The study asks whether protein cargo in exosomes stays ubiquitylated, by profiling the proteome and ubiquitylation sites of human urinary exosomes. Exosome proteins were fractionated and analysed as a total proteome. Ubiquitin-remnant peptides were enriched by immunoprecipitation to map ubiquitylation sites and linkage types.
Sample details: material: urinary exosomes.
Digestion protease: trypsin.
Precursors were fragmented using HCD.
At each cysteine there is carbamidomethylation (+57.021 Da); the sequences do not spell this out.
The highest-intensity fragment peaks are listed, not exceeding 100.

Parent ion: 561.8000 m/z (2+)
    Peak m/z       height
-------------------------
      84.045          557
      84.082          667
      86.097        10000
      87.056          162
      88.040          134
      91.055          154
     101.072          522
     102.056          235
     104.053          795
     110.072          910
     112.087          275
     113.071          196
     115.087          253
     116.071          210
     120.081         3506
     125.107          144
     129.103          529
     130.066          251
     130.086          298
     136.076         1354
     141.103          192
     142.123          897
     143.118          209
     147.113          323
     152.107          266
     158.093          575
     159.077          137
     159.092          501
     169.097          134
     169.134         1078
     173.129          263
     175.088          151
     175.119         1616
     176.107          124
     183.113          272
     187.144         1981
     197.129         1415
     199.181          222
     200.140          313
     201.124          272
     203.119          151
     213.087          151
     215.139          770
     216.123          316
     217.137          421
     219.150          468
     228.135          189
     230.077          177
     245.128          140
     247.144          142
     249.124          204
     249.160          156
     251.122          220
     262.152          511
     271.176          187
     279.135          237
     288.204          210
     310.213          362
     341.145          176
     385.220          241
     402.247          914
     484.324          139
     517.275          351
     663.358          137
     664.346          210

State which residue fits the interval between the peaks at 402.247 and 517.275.
The difference is 115.028, which corresponds to asparagine (N) with deamidation, residue mass 115.027.

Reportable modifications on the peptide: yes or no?
Yes. The peptide carries the following: deamidation on N6.

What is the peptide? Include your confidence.
ITLMFN(+0.98)NLR, very likely

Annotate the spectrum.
{"imm L/I": 86.097, "imm N": 87.056, "imm M": 104.053, "imm R-NH3": 112.087, "imm F": 120.081, "y1-NH3": 158.093, "y1": 175.119, "a2": 187.144, "b2-H2O": 197.129, "internal NL-CO": 200.140, "b2": 215.139, "internal NL": 228.135, "internal N(+0.98)N": 230.077, "y2-NH3": 271.176, "y2": 288.204, "b3-H2O": 310.213, "y3-NH3": 385.220, "y3": 402.247, "y4": 517.275, "y5": 664.346}